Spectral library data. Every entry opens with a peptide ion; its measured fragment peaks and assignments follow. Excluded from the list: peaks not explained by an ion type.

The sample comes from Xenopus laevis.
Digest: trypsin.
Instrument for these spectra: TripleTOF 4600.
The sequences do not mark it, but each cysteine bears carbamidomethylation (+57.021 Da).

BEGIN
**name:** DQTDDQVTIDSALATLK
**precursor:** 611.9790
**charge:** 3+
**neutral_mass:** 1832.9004
m/z (Th)	Int.	assignment
244.092	225	b2+
345.136	95	b3+
429.234	93	int VTID
432.282	135	y4+
444.213	106	int DQVT
460.171	230	b4+
545.379	194	y5+
616.408	211	y6+
685.246	78	b6-H2O+
703.258	168	b6+
703.435	396	y7+
802.327	208	b7+
818.471	999	y8+
885.373	211	b8-H2O+
931.553	326	y9+
1032.604	551	y10+
END
Probability: 99%